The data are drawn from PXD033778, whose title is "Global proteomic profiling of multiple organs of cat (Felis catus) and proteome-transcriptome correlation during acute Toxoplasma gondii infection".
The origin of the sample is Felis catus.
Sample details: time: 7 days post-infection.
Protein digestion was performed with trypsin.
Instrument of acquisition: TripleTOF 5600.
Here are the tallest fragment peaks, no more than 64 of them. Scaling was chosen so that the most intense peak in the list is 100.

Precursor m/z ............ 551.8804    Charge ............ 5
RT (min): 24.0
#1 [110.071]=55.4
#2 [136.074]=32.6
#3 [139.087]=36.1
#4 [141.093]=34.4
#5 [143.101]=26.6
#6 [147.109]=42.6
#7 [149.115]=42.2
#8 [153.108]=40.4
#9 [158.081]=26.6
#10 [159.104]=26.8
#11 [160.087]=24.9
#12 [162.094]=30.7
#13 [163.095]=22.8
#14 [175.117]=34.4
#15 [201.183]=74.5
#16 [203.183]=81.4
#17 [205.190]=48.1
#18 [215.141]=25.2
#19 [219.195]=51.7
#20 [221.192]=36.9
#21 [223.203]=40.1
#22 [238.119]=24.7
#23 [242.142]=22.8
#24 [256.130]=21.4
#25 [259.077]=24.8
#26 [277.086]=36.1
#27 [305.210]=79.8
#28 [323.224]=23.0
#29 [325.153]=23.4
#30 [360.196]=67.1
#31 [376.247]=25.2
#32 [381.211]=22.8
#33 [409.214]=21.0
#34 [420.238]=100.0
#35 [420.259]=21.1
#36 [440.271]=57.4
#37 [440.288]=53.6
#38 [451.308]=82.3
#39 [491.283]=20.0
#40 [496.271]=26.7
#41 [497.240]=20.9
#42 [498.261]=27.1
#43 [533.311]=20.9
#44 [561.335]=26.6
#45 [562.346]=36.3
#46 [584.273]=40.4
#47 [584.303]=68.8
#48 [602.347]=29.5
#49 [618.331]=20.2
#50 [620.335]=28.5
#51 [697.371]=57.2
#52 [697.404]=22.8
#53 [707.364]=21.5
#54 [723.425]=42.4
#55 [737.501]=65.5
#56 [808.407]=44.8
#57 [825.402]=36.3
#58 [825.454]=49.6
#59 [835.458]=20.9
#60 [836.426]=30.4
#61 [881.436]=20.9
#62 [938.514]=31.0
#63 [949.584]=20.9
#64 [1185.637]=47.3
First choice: (itraq8)-K(itraq8)M(ox)EGDLNEM(ox)EIQLSHANR
Certainty: good
Modified residues: an iTRAQ 8-plex tag on the N-terminus, an iTRAQ 8-plex tag on K1, oxidation on M2 and oxidation on M9
Elemental formula: C100[13C]14H191N33[15N]2O39S2
Calculated mass: 2754.3890 Da
Bond coverage: 6 of 17
Measured neutral mass: 2754.366 Da
Peak identities: {"110.071": "imm H", "175.117": "y(1)", "305.210": "cleaved tag", "360.196": "y(3)", "584.303": "b(5)-H2O^2", "697.371": "y(6)", "737.501": "b(1)", "808.407": "y(7)-NH3", "938.514": "y(8)", "949.584": "b(3)-CH4SO", "1185.637": "b(5)"}